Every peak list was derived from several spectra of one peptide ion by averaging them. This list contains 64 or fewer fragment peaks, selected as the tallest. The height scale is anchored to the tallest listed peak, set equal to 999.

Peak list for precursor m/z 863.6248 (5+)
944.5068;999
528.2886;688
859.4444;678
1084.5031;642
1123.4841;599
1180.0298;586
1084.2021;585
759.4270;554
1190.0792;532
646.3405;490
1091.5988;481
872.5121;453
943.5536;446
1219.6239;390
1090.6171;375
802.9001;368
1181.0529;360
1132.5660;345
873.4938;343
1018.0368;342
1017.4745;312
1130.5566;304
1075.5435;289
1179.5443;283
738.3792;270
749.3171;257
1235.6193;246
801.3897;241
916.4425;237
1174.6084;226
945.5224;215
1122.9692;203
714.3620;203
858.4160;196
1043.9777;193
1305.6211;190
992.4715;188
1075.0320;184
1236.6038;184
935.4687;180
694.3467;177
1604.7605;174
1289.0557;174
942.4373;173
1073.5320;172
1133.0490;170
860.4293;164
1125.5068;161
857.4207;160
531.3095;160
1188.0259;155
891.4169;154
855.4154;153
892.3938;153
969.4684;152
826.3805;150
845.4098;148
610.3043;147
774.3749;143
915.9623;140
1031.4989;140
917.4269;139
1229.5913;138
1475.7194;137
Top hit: AGSATRPFFGVQPALVDN(+0.98)EGN(+0.98)PLEGATEGSLVITDSWPGQAR
Match confidence: 0.90
Also possible: -
Modifications: deamidation on N18 and deamidation on N21
Chemical formula: C189H289N51O65
From protein: Acetyl-coenzyme A synthetase (acs, P27550)
Stretches of unproven order: A1-F9, P13-A14, L15-E24, G25-L31, P38-R42
Peak labels: {"528.2886": "y(5)", "610.3043": "b(12)^2+", "694.3467": "b(14)^2+", "714.3620": "y(6)", "801.3897": "y(7)", "916.4425": "y(8)", "917.4269": "b(9)-H2O", "935.4687": "b(9)", "992.4715": "b(10)", "1017.4745": "y(9)", "1073.5320": "b(11)-H2O", "1091.5988": "b(11)", "1130.5566": "y(10)", "1219.6239": "b(12)", "1229.5913": "y(11)", "1235.6193": "b(24)^2+"}

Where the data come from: The sample under study is from Escherichia coli. Acquired with HCD fragmentation.